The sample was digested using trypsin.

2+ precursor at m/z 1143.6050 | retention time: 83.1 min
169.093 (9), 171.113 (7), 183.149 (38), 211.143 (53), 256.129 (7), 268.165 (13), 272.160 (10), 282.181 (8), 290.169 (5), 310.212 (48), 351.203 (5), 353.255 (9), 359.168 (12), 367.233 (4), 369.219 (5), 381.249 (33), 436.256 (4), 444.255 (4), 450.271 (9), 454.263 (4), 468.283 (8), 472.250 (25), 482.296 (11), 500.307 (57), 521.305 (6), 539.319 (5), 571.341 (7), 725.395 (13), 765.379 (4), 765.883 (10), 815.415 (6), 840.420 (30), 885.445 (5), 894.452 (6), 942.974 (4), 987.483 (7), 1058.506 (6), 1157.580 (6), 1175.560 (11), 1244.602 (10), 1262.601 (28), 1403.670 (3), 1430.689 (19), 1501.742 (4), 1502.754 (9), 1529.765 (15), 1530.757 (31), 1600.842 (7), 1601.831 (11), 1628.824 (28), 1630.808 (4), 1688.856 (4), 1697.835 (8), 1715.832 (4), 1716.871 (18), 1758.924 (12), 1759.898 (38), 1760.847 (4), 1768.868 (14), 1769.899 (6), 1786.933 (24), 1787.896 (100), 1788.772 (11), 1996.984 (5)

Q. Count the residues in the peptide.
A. Residue count: 23.

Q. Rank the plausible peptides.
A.
1. SDRIPGVDFSTSPAVVSAPIVAT	near certain, 99%

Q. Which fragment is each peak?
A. internal SPA at 256.129 | internal IPG at 268.165 | y3-H2O+ at 272.160 | internal API at 282.181 | y3+ at 290.169 | internal PIV at 310.212 | b3+ at 359.168 | internal IPGV at 367.233 | internal APIV at 381.249 | a4+ at 444.255 | internal PAVVS at 454.263 | b4+ at 472.250 | y5-H2O+ at 482.296 | y5+ at 500.307 | y6+ at 571.341 | b7+ at 725.395 | b15++ at 765.379 | b8+ at 840.420 | b18-NH3++ at 885.445 | b9+ at 987.483 | b11-H2O+ at 1157.580 | b11+ at 1175.560 | b12-H2O+ at 1244.602 | b12+ at 1262.601 | b14+ at 1430.689 | b15+ at 1529.765 | b16+ at 1628.824 | b17-H2O+ at 1697.835 | b17+ at 1715.832 | b18-H2O+ at 1768.868 | b18-NH3+ at 1769.899

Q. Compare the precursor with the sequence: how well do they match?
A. Error in ppm: +2.2 (calculated m/z 1143.6024).

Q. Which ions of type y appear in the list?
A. y3, y5 and y6.

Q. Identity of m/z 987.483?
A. What appears at m/z 987.483 is b9+, namely the first 9 residues (SDRIPGVDF), charge 1+.

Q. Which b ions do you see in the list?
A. b3, b4, b7, b8, b9, b11, b12, b14, b15, b16 and b17.